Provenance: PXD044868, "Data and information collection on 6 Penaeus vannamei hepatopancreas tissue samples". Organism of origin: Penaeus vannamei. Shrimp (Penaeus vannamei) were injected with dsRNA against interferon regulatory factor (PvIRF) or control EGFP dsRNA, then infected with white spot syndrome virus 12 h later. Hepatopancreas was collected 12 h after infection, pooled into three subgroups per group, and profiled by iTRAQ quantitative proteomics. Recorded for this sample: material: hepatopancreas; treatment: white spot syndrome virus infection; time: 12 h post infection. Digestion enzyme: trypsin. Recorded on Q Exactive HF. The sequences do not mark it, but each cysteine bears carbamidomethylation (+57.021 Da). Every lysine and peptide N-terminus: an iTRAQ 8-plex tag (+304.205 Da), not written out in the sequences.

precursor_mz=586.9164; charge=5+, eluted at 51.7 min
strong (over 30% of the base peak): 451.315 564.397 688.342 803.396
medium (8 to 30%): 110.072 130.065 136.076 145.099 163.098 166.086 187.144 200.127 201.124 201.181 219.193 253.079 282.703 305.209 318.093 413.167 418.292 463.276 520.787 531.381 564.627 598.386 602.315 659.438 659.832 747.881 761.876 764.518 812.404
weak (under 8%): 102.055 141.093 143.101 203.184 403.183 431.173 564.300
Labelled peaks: 451.315 y(1) +K; 564.397 y(2) +L; 282.703 y(2)(2+); 764.518 y(4) +SL; 418.292 b(1) +I; 531.381 b(2) +I; 659.438 b(3) +Q; 463.276 b(5)(2+) +HE; 520.787 b(6)(2+) +D; 602.315 b(7)(2+) +Y; 659.832 b(8)(2+) +N(+0.98); 688.342 b(9)(2+) +G; 761.876 b(10)(2+) +F; 812.404 b(11)(2+) +T; 803.396 b(11)-H2O(2+); 201.124 int. IS; 318.093 int. SN(+0.98)D; 431.173 int. ISN(+0.98)D; 102.055 imm(E); 110.072 imm(H); 136.076 imm(Y)
Peptide candidates: {"IIQHEDYN(+0.98)GFTISN(+0.98)DISLLK": "45%", "IIQHEDYN(+0.98)GFTLSN(+0.98)DISLLK": "45%", "IIQHEDYN(+0.98)GFTISNDISLLK via the M+1 peak": "10%"}
Measured neutral mass: 2929.546 Da